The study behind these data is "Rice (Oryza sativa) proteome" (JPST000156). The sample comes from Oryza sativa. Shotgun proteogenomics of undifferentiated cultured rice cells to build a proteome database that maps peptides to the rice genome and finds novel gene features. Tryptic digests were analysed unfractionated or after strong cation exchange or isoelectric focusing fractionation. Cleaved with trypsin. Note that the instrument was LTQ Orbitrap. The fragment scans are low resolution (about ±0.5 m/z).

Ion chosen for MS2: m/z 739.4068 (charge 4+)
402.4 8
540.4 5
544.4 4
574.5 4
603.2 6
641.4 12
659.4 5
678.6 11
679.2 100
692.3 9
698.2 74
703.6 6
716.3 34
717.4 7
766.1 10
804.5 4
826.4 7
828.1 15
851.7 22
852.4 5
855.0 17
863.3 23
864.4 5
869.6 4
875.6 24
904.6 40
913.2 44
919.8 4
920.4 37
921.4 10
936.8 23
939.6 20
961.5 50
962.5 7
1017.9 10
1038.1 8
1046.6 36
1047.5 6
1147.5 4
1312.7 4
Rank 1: LALVGDAAHTVHPLAGQGVNLGFGDAAALAK
Estimated confidence: weak
Other candidates: IALVGDAAHTVHPLAGQGVNLGFGDAAALAK [weak]
These differ only by I and L, which have the same mass.
Precursor neutral mass: 2953.598 Da
Annotated peaks, taking the likeliest candidate:
- y4, 402.4
- y6, 544.4
- y12++, 574.5
- b20+++ or y7-H2O, 641.4
- y7, 659.4
- b21+++, 679.2
- b22-H2O+++ or b22-NH3+++, 692.3
- b22+++ or b14++, 698.2
- y8, 716.3
- y8 iso1, 717.4
- b24+++, 766.1
- b25+++, 804.5
- b17++, 826.4
- y18-H2O++ or b26+++, 828.1
- b18++, 855.0
- y9, 863.3
- y9 iso1, 864.4
- b28+++, 875.6
- b19++, 904.6
- b29+++, 913.2
- y10, 920.4
- y10 iso1, 921.4
- b30+++, 936.8
- b20++, 961.5
- b21++, 1017.9
- b22++, 1046.6
- y12, 1147.5
- b28++, 1312.7